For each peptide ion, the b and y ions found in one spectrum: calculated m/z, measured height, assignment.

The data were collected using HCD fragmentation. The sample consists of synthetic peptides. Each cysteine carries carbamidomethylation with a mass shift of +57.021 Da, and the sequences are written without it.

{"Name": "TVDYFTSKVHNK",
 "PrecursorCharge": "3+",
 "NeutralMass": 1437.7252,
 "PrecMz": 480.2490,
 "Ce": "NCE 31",
 "ms2": [[147.11, 10.39, "y1"], [201.12, 28.56, "b2"], [261.16, 49.34, "y2"], [316.15, 3.90, "b3"], [398.21, 19.48, "y3"], [407.23, 11.69, "y7^2"], [480.77, 41.55, "y8^2"], [497.28, 10.39, "y4"], [562.30, 28.56, "y9^2"], [619.81, 100.00, "y10^2"], [625.38, 6.49, "y5"], [669.35, 14.28, "y11^2"], [712.41, 22.08, "y6"], [813.46, 41.55, "y7"], [960.53, 25.98, "y8"]]}

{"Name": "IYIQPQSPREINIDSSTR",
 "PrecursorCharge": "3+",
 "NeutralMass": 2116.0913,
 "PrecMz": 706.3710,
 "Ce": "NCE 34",
 "ms2": [[175.12, 5.00, "y1"], [277.15, 31.01, "b2"], [390.24, 3.00, "b3"], [450.23, 21.00, "y4"], [565.26, 3.00, "y5"], [644.34, 5.00, "y11^2"], [678.34, 2.00, "y6"], [687.85, 6.00, "y12^2"], [751.88, 5.00, "y13^2"], [792.38, 5.00, "y7"], [800.41, 100.00, "y14^2"], [864.44, 24.00, "y15^2"], [905.47, 2.00, "y8"], [920.98, 45.00, "y16^2"], [921.47, 33.01, "b16^2"], [1002.51, 15.00, "y17^2"], [1034.51, 2.00, "y9"]]}

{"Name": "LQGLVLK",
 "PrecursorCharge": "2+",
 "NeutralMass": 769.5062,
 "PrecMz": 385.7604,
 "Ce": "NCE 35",
 "ms2": [[147.11, 58.01, "y1"], [242.15, 20.00, "b2"], [260.20, 100.00, "y2"], [299.17, 54.00, "b3"], [359.27, 31.01, "y3"], [412.26, 6.00, "b4"], [472.35, 6.00, "y4"], [511.32, 3.00, "b5"], [529.37, 70.02, "y5"], [657.43, 29.00, "y6"]]}

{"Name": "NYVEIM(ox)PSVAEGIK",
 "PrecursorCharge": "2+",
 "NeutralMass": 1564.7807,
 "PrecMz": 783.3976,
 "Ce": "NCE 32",
 "ms2": [[147.11, 5.00, "y1"], [278.11, 60.01, "b2"], [317.22, 9.00, "y3"], [377.18, 54.98, "b3"], [446.26, 10.00, "y4"], [474.25, 4.00, "y9^2"], [506.22, 18.01, "b4"], [517.30, 22.00, "y5"], [616.37, 5.00, "y6"], [619.31, 2.00, "b5"], [703.40, 5.00, "y7"], [766.34, 2.00, "b6"], [800.45, 100.00, "y8"], [947.49, 33.01, "y9"], [1060.57, 18.01, "y10"], [1189.61, 30.00, "y11"], [1288.68, 15.00, "y12"]]}

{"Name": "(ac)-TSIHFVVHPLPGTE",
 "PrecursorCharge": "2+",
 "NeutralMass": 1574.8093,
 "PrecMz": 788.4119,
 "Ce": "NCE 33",
 "ms2": [[148.06, 9.00, "y1"], [231.10, 10.00, "b2"], [249.11, 17.00, "y2"], [306.13, 8.00, "y3"], [403.18, 100.00, "y4"], [481.24, 27.00, "b4"], [482.26, 28.00, "b8^2"], [516.27, 5.00, "y5"], [530.78, 4.00, "b9^2"], [587.32, 5.00, "b10^2"], [613.32, 11.00, "y6"], [616.82, 4.00, "y11^2"], [628.31, 31.01, "b5"], [673.37, 2.00, "y12^2"], [727.38, 35.01, "b6"], [750.38, 3.00, "y7"], [826.45, 47.00, "b7"], [948.51, 3.00, "y9"], [963.50, 27.00, "b8"], [1060.56, 5.00, "b9"], [1095.58, 7.00, "y10"], [1173.64, 16.00, "b10"], [1232.64, 8.00, "y11"]]}

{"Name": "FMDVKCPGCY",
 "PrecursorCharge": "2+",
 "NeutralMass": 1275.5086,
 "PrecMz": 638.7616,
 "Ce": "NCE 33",
 "ms2": [[182.08, 34.01, "y1"], [279.12, 18.99, "b2"], [342.11, 27.00, "y2"], [394.14, 52.00, "b3"], [399.13, 7.00, "y3"], [493.21, 5.00, "b4"], [496.19, 100.00, "y4"], [621.31, 12.00, "b5"], [656.22, 50.00, "y5"], [781.34, 14.00, "b6"], [784.31, 37.99, "y6"], [883.38, 20.00, "y7"], [935.41, 9.00, "b8"], [998.41, 52.98, "y8"], [1095.44, 3.00, "b9"], [1129.45, 8.00, "y9"]]}

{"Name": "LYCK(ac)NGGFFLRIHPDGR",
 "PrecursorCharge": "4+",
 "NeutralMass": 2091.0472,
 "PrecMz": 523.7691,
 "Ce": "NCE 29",
 "ms2": [[175.12, 3.00, "y1"], [222.61, 29.00, "y4^2"], [232.14, 42.99, "y2"], [277.15, 14.00, "b2"], [347.17, 6.00, "y3"], [361.17, 1.00, "b5^2"], [370.88, 2.00, "y9^3"], [389.68, 2.00, "b6^2"], [419.90, 2.00, "y10^3"], [425.74, 2.00, "y7^2"], [437.19, 6.00, "b3"], [438.91, 3.00, "y11^3"], [444.22, 21.00, "y4"], [457.91, 8.00, "y12^3"], [482.28, 10.00, "y8^2"], [495.93, 8.00, "y13^3"], [552.63, 21.00, "y14^3"], [555.81, 29.00, "y9^2"], [581.28, 2.00, "y5"], [605.97, 100.00, "y15^3"], [629.35, 16.00, "y10^2"], [657.86, 18.01, "y11^2"], [660.33, 28.00, "y16^3"], [686.37, 54.00, "y12^2"], [694.36, 2.00, "y6"], [699.85, 2.00, "b11^2"], [743.39, 87.01, "y13^2"], [828.44, 34.01, "y14^2"], [908.46, 6.00, "y15^2"]]}

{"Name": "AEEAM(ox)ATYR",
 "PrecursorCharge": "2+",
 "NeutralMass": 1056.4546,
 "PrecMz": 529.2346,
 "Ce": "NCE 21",
 "ms2": [[175.12, 6.45, "y1"], [201.09, 100.00, "b2"], [330.13, 29.03, "b3"], [338.18, 16.13, "y2"], [401.17, 16.13, "b4"], [429.19, 38.72, "y7^2"], [439.23, 19.36, "y3"], [493.72, 16.13, "y8^2"], [510.27, 35.47, "y4"], [548.20, 9.68, "b5"], [619.24, 6.45, "b6"], [657.30, 35.47, "y5"], [720.29, 3.23, "b7"], [728.34, 54.83, "y6"], [857.38, 100.00, "y7"]]}

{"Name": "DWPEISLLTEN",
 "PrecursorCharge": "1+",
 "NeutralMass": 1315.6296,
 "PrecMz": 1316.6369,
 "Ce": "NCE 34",
 "ms2": [[133.06, 10.00, "y1"], [262.10, 15.00, "y2"], [302.11, 100.00, "b2"], [363.15, 39.99, "y3"], [399.17, 28.00, "b3"], [476.24, 17.00, "y4"], [528.21, 93.99, "b4"], [589.32, 11.00, "y5"], [641.29, 56.01, "b5"], [676.35, 5.00, "y6"], [728.33, 36.01, "b6"], [789.44, 2.00, "y7"], [841.41, 25.00, "b7"], [918.48, 2.00, "y8"], [954.49, 22.00, "b8"], [1015.53, 10.00, "y9"], [1055.54, 5.00, "b9"], [1184.58, 1.00, "b10"]]}

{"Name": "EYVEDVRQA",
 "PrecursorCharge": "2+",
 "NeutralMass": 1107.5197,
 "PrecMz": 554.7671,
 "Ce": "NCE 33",
 "ms2": [[218.11, 3.03, "y2"], [293.11, 36.35, "b2"], [374.21, 22.22, "y3"], [392.18, 4.04, "b3"], [408.71, 4.04, "y7^2"], [473.28, 88.87, "y4"], [588.31, 65.67, "y5"], [717.35, 100.00, "y6"], [816.42, 63.62, "y7"], [891.42, 2.02, "b7"], [979.48, 2.02, "y8"]]}